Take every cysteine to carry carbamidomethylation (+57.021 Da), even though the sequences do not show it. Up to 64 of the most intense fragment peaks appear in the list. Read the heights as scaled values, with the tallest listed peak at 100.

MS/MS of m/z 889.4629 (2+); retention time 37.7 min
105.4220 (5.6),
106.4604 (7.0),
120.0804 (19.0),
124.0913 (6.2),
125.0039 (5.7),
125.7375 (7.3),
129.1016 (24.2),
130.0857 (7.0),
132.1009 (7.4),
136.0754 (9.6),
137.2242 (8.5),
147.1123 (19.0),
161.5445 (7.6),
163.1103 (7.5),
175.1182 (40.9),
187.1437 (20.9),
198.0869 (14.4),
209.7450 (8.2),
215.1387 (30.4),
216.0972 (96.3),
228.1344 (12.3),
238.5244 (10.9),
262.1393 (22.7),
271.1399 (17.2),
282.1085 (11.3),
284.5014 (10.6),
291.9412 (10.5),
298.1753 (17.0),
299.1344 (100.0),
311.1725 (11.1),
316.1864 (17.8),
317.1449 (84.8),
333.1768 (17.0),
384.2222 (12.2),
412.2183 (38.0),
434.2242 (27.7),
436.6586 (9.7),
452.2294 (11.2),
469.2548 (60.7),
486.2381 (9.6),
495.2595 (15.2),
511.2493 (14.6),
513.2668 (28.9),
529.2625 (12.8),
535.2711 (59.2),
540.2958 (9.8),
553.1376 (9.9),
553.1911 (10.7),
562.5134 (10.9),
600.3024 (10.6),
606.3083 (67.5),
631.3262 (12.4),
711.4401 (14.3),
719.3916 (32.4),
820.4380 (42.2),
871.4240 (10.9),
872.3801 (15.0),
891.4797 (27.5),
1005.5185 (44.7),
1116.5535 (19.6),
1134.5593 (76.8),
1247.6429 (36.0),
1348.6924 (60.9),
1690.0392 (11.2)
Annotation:
147.1123 → y1 +K
262.1393 → y2 +D
333.1768 → y3 +A
434.2242 → y4 +T
535.2711 → y5 +T
606.3083 → y6 +A
719.3916 → y7 +I
820.4380 → y8 +T
891.4797 → y9 +A
1005.5185 → y10 +N
1134.5593 → y11 +E
1247.6429 → y12 +L
1348.6924 → y13 +T
216.0972 → b2 +TN
317.1449 → b3 +T
129.1016 → y1-H2O
130.0857 → y1-NH3
1116.5535 → y11-H2O
198.0869 → b2-H2O
299.1344 → b3-H2O
412.2183 → b4-H2O
513.2668 → b5-H2O
187.1437 → int(TL-CO)
215.1387 → int(TL)
298.1753 → int(TLT-H2O)
316.1864 → int(TLT)
Candidates:
1) TNTLTLENATIATTADK, secure
Modifications: none | Formula: C74H128N20O30 | Error: +0.4 ppm | Backbone bonds with an ion: 15 of 16 | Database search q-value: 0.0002 | Cleavage: one end was not made by the enzyme

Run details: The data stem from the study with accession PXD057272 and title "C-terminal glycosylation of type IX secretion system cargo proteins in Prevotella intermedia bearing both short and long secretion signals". The material is from Prevotella intermedia ATCC 25611 = DSM 20706. Conditions of this sample: strain: ATCC 25611; medium: brain-heart infusion and tryptic soy broth with hemin, vitamin K and cysteine; time: 24 h growth. Enzymatic digestion was performed using trypsin. Source instrument: Orbitrap Fusion Lumos.